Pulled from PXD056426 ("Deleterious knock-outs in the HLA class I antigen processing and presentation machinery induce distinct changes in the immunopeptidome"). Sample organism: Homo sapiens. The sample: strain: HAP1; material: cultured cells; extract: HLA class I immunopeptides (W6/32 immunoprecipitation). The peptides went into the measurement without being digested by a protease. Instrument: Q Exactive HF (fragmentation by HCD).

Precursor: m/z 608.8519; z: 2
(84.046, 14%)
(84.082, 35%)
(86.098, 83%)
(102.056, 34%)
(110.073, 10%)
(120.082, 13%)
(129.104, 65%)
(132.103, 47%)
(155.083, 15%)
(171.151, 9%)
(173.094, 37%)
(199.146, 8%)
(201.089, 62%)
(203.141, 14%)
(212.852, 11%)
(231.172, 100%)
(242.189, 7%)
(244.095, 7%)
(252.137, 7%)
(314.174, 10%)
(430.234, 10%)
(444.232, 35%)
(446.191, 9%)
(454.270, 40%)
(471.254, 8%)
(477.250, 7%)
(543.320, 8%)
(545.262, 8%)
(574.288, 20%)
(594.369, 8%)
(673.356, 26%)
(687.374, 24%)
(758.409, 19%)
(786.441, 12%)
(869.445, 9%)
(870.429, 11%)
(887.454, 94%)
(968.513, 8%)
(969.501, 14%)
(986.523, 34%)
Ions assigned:
ion	m/z
y1+ +L	132.103
y2+ +V	231.172
b2+ +AE	201.089
b3+ +I	314.174
b5+ +KT	543.320
b7+ +TN	758.409
b8+ +E	887.454
b8++	444.232
b9+ +V	986.523
b8-H2O+	869.445
b8-NH3+	870.429
b9-H2O+	968.513
b9-NH3+	969.501
a2+	173.094
internal VV-CO	171.151
internal VV	199.146
internal IK	242.189
internal NE	244.095
internal TTNE	446.191
immonium E-H2O	84.046
immonium K-NH3	84.082
immonium L/I	86.098
immonium E	102.056
Assignment: AEIKTTNEVVL, probability 0.99
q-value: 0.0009 | Source protein: Echinoderm microtubule-associated protein-like 4 (EML4, Q9HC35) | Residues: 403-413 | Taxon: Homo sapiens | Observed mass: 1215.689 Da | Order taken from the database: A1-E2, K4-T5, T6-N7